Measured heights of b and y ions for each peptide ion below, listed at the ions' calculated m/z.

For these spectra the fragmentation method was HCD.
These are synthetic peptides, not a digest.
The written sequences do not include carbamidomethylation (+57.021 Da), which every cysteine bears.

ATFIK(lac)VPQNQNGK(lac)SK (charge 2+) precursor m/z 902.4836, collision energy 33
147.113=8 (y1)
173.092=8 (b2)
234.145=21 (y2)
320.160=92 (b3)
433.245=85 (b4)
434.261=13 (y3)
491.282=33 (y4)
536.773=44 (y9 2+)
586.307=7 (y10 2+)
605.325=51 (y5)
633.361=80 (b5)
732.429=24 (b6)
733.384=30 (y6)
816.441=3 (y13 2+)
847.427=85 (y7)
975.485=22 (y8)
1072.538=999 (y9)
1171.607=192 (y10)
1371.723=75 (y11)
1484.807=10 (y12)
1631.875=3 (y13)

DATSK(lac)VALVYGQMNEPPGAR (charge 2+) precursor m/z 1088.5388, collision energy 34
175.119=195 (y1)
187.071=87 (b2)
288.119=109 (b3)
400.230=95 (y4)
497.283=999 (y5)
575.267=77 (b5)
626.326=85 (y6)
674.336=55 (b6)
740.369=32 (y7)
745.373=92 (b7)
871.409=65 (y8)
999.468=32 (y9)
1056.489=213 (y10)
1219.552=233 (y11)
1318.621=128 (y12)
1431.705=53 (y13)
1502.742=77 (y14)
1601.810=27 (y15)

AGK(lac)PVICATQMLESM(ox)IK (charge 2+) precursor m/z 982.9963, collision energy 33
129.066=58 (b2)
147.113=116 (y1)
260.197=76 (y2)
329.182=999 (b3)
407.232=61 (y3)
426.235=66 (b4)
494.264=205 (y4)
525.303=112 (b5)
623.307=109 (y5)
638.387=42 (b6)
671.846=29 (b12 2+)
736.391=110 (y6)
867.431=100 (y7)
995.490=39 (y8)
1096.538=87 (y9)
1167.575=82 (y10)

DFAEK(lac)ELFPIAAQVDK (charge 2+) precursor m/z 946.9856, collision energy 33
147.113=117 (y1)
262.140=109 (y2)
263.103=366 (b2)
334.140=232 (b3)
361.208=105 (y3)
463.182=80 (b4)
489.267=122 (y4)
560.304=239 (y5)
631.341=243 (y6)
663.298=97 (b5)
744.425=42 (y7)
792.341=87 (b6)
841.478=999 (y8)
905.425=55 (b7)
988.546=520 (y9)
1101.630=309 (y10)
1230.673=277 (y11)
1430.789=131 (y12)
1559.832=34 (y13)

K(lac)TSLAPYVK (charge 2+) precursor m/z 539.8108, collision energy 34
147.113=577 (y1)
246.181=275 (y2)
302.171=305 (b2)
389.203=175 (b3)
409.245=64 (y3)
506.297=999 (y4)
573.324=78 (b5)
577.334=421 (y5)
690.419=109 (y6)
777.451=923 (y7)
833.440=110 (b7)
878.498=502 (y8)

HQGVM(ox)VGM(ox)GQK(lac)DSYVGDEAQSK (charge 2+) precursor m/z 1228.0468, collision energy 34
147.113=185 (y1)
234.145=592 (y2)
266.125=439 (b2)
422.215=468 (b4)
433.241=496 (y4)
562.283=541 (y5)
569.250=267 (b5)
734.332=999 (y7)
833.400=362 (y8)

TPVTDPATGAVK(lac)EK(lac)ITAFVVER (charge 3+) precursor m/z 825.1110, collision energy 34
175.119=229 (y1)
199.108=45 (b2)
298.176=65 (b3)
304.162=97 (y2)
325.187=10 (y5 2+)
399.224=196 (b4)
403.230=159 (y3)
502.298=140 (y4)
514.251=177 (b5)
605.819=23 (b12 2+)
611.304=9 (b6)
632.351=13 (y10 2+)
649.367=272 (y5)
682.341=90 (b7)
720.404=301 (y6)
732.409=13 (y11 2+)
770.399=11 (b14 2+)
783.388=60 (b8)
821.452=999 (y7)
840.410=80 (b9)
877.465=13 (b16 2+)
911.447=219 (b10)
912.983=8 (b17 2+)
934.536=557 (y8)
1010.515=255 (b11)
1134.652=313 (y9)
1210.631=60 (b12)
1263.694=353 (y10)
1339.674=103 (b13)
1463.810=108 (y11)
1539.790=16 (b14)
1562.879=13 (y12)
1690.937=9 (y14)

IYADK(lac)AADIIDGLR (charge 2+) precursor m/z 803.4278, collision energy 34
175.119=384 (y1)
277.155=470 (b2)
288.203=39 (y2)
345.224=868 (y3)
348.192=102 (b3)
460.251=148 (y4)
463.219=57 (b4)
572.322=25 (y10 2+)
573.336=215 (y5)
663.335=54 (b5)
686.420=485 (y6)
734.372=24 (b6)
801.446=417 (y7)
872.484=845 (y8)
920.436=22 (b8)
943.521=999 (y9)
1033.520=66 (b9)
1143.637=431 (y10)
1258.664=460 (y11)
1329.701=717 (y12)
1492.764=69 (y13)